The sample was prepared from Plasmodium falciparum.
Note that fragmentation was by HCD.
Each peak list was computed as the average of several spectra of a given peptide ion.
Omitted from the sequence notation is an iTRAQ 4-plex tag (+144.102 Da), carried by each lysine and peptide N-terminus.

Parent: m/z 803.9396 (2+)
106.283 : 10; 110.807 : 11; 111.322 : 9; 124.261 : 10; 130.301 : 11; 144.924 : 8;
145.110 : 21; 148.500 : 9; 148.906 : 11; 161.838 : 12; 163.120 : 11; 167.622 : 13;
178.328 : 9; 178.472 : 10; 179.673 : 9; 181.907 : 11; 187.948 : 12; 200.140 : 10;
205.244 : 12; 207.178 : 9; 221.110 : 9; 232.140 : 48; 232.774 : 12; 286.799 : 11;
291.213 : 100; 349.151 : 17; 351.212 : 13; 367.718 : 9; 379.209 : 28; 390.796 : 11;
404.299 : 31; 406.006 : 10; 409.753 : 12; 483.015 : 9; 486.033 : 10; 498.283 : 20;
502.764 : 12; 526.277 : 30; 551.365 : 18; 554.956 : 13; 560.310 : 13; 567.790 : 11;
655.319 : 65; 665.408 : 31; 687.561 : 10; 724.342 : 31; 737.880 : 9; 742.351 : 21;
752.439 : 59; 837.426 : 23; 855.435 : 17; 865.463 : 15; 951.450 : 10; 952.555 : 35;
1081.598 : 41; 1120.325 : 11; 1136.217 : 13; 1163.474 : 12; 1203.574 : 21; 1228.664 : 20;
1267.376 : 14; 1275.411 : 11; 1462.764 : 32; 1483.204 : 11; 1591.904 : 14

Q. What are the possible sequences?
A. SFFESLSNFIK
P(correct): 99%

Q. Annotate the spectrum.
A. cleaved tag at 145.110, b1 at 232.140, y1 at 291.213, SNF internal at 349.151, a2 at 351.212, y5-H2O 2+ at 367.718, b2 at 379.209, y2 at 404.299, a3 at 498.283, b3 at 526.277, y3 at 551.365, b4 at 655.319, y4 at 665.408, b5-H2O at 724.342, b5 at 742.351, y5 at 752.439, b6-H2O at 837.426, b6 at 855.435, y7 at 952.555, y8 at 1081.598, b9 at 1203.574, y9 at 1228.664